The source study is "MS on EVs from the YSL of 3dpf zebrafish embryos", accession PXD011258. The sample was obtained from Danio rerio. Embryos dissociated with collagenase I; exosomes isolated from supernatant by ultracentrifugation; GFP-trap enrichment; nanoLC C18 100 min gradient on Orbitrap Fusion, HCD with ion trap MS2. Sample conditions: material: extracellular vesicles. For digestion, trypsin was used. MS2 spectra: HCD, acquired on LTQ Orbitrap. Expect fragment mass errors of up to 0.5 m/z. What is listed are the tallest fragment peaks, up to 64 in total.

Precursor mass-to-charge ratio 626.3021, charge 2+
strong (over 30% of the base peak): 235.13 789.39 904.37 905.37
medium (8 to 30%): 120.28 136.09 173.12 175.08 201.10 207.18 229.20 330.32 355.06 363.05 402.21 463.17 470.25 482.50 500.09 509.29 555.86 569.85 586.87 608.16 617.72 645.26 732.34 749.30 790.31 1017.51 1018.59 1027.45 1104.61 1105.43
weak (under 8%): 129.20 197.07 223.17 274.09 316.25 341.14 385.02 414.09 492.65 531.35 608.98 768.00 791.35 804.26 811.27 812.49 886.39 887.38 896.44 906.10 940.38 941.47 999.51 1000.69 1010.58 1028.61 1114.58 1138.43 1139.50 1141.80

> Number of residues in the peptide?
It has 11 residues.

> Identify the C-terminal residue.
Arginine (R).

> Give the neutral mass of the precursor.
By the relation M = (m/z − 1.00728) × 2, M is 1250.590 Da.

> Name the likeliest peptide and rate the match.
FSIDGSNEQVR, probability 0.99

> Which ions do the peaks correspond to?
mz,ion
175.08,y1
274.09,y2
402.21,y3
531.35,y4
645.26,y5
732.34,y6
789.39,y7
904.37,y8
1017.51,y9
509.29,y9++
1104.61,y10
235.13,b2
463.17,b4
886.39,y8-H2O
887.38,y8-NH3
999.51,y9-H2O
207.18,a2
790.31,y7 iso1
905.37,y8 iso1
1000.69,y9-H2O iso1
1018.59,y9 iso1
1105.43,y10 iso1